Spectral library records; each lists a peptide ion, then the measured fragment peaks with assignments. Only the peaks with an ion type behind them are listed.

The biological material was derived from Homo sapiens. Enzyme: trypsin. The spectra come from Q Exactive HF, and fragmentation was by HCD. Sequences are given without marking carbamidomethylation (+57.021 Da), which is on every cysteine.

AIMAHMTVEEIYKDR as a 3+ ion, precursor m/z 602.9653
136.076(1000) imm(Y)
249.160(567) internal IY-CO
157.134(557) a_2
110.072(367) imm(H)
581.306(340) y_4
175.119(323) y_1
104.053(244) imm(M)
185.129(233) b_2
710.849(207) y_11++
811.888(203) y_13++
1152.594(202) y_9
340.144(190) internal MAH
102.056(186) imm(E)
823.431(171) y_6
215.139(160) internal EI-CO
952.474(148) y_7
694.391(144) y_5
1283.625(140) y_10
746.369(134) y_12++
277.154(132) internal IY
201.124(123) internal TV
173.129(123) internal TV-CO
418.241(112) y_3
756.354(110) b_7
642.322(103) y_10++
541.593(95) y_13+++
1051.544(95) y_8
243.133(94) internal EI
291.155(78) y_4++
209.103(78) internal AH
984.458(76) b_9
316.168(74) b_3
How sure: 0.90